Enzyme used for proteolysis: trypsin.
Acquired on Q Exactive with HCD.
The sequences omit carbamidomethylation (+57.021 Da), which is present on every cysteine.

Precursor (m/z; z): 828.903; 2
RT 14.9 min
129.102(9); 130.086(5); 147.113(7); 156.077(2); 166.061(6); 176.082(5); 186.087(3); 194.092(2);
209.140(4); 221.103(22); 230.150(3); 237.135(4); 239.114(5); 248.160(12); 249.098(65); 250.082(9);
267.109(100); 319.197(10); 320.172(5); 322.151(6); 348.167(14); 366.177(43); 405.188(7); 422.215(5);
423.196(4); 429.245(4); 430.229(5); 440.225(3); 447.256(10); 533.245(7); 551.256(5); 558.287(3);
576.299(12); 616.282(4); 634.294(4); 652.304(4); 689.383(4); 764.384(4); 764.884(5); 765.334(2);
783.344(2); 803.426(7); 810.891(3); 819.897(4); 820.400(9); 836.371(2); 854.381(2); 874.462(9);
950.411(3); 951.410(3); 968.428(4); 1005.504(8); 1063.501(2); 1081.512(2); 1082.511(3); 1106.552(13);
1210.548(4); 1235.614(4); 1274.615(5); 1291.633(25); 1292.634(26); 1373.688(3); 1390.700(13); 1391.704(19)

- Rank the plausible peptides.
  EHVGQTMANIEQATK
Assignment confidence: near certain, 99%

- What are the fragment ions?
  147.113 y1, 248.160 y2, 319.197 y3, 447.256 y4, 576.299 y5, 689.383 y6, 803.426 y7, 874.462 y8, 1005.504 y9, 1106.552 y10, 1291.633 y12, 1390.700 y13, 764.384 y14^2, 267.109 b2, 366.177 b3, 423.196 b4, 551.256 b5, 652.304 b6, 783.344 b7, 854.381 b8, 968.428 b9, 1081.512 b10, 1210.548 b11, 129.102 y1-H2O, 130.086 y1-NH3, 230.150 y2-H2O, 429.245 y4-H2O, 430.229 y4-NH3, 558.287 y5-H2O, 1274.615 y12-NH3, 249.098 b2-H2O, 348.167 b3-H2O, 405.188 b4-H2O, 533.245 b5-H2O, 634.294 b6-H2O, 765.334 b7-H2O, 836.371 b8-H2O, 950.411 b9-H2O, 1063.501 b10-H2O, 239.114 a2, 819.897 prec-H2O^2, 186.087 int GQ, 209.140 int HV-CO, 237.135 int HV, 422.215 int HVGQ, 764.884 y14^2 M+1, 951.410 b9-H2O M+1, 1082.511 b10 M+1, 1292.634 y12 M+1, 1391.704 y13 M+1

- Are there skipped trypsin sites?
  No missed cleavages.

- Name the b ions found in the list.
  b2, b3, b4, b5, b6, b7, b8, b9, b10 and b11.

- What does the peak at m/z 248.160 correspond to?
  Assignment for m/z 248.160: y2, i.e. the last 2 residues (TK), charge 1+.

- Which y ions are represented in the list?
  y1, y2, y3, y4, y5, y6, y7, y8, y9, y10, y12, y13 and y14.